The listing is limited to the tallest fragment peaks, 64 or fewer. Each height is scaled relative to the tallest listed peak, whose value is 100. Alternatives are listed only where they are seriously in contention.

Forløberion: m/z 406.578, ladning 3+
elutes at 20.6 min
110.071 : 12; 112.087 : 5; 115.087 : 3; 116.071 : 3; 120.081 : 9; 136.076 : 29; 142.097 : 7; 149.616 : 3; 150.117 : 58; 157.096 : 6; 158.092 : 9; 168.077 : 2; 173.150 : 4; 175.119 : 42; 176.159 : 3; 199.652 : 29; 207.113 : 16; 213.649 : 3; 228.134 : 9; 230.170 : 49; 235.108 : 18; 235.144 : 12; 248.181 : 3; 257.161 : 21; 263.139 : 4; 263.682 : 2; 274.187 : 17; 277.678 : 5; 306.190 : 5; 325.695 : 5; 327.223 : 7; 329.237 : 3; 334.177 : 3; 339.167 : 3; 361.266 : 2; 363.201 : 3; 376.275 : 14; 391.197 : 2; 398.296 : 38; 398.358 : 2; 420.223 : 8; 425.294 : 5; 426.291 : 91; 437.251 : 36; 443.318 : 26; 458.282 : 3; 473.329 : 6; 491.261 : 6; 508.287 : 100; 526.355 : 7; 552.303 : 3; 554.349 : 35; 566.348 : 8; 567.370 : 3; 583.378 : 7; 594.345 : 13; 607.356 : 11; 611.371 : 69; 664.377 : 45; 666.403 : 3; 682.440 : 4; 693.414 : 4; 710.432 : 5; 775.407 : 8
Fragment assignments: 112.087 imm R-NH3, 136.076 imm Y, 157.096 internal-GV, 158.092 y1-NH3, 175.119 y1, 207.113 internal-AY-CO, 228.134 internal-VQ, 230.170 tag ion, 235.108 internal-AY, 235.144 internal-YV-CO, 257.161 y2-NH3, 263.139 internal-YV, 274.187 y2, 327.223 b1, 334.177 internal-VAY, 391.197 internal-GVAY, 398.296 a2, 420.223 y3-NH3, 426.291 b2, 437.251 y3, 491.261 y4-NH3, 508.287 y4, 526.355 a3, 554.349 b3, 583.378 a4, 594.345 b4-NH3, 607.356 y5, 611.371 b4, 664.377 y6, 682.440 a5, 693.414 b5-NH3, 710.432 b5, 775.407 y7-NH3
ID: [TMT6plex]-PVQGVAYVR
Confidence: near certain
Molecular formula: C53[13C]4H93N14[15N]O14; Monoisotopic mass: 1216.7131 Da; Intensity explained: 75%; Bond coverage: 8 of 8

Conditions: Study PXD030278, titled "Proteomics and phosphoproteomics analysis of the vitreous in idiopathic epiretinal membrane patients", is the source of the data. The sample was prepared from Homo sapiens. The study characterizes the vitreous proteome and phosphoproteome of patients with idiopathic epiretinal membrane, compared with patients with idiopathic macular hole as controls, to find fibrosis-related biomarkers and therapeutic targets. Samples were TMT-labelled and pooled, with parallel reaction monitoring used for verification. Conditions of this sample: material: vitreous humor. Proteins were subjected to digestion with trypsin. Fragment spectra were generated by HCD and measured on Orbitrap Exploris 480.